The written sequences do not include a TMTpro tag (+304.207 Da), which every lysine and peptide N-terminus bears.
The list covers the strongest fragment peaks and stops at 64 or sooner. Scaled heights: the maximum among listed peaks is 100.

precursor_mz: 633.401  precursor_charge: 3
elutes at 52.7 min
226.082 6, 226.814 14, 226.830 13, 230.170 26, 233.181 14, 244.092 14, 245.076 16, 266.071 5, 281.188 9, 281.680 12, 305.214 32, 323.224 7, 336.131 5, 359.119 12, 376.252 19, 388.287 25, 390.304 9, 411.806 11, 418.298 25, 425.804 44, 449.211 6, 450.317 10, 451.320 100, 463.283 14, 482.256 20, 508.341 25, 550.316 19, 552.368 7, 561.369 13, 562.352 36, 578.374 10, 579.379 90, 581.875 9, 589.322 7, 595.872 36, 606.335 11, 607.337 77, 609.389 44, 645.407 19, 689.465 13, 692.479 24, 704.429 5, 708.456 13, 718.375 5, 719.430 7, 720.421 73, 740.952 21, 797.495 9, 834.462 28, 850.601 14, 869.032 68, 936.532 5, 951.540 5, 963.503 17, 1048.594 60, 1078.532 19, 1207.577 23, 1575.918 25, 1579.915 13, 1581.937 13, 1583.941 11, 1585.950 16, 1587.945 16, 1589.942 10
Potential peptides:
- LKPNEVTGK [almost certain]
Chemical formula: C67[13C]21H151N15[15N]6O23
Bonds covered: 7 of 8
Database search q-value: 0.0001
Protein match: Peptidase S1 domain-containing protein (Bd0072, Q6MRK6)
Species: Bdellovibrio bacteriovorus
Residues whose order the peaks leave open: N4-E5
Peak labels: 305.214 = whole tag; 390.304 = a1+; 418.298 = b1+; 425.804 = b2++; 451.320 = y1+; 508.341 = y2+; 595.872 = b5++; 609.389 = y3+; 645.407 = b6++; 708.456 = y4+; 740.952 = y8++; 850.601 = b2+; 951.540 = y6+; 1048.594 = y7+
Likely also present: ASSGLNEDEIQK, 3+, precursor 633.68. Ions: 463.283 = b2+; 550.316 = b3+; 579.379 = y2+; 607.337 = b4+; 720.421 = b5+; 834.462 = b6+; 936.532 = y5+; 963.503 = b7+; 1078.532 = b8+; 1207.577 = b9+

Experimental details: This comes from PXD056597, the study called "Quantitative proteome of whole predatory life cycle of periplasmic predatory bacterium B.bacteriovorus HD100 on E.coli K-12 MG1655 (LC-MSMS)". Taxonomy: Bdellovibrio bacteriovorus HD100. Conditions of this sample: strain: HD100 and K-12 MG1655; material: cell pellet; genotype: wild type; medium: Ca/HEPES buffer. Peptides were produced with trypsin as the protease. Tandem mass spectra were obtained on Orbitrap Fusion Lumos.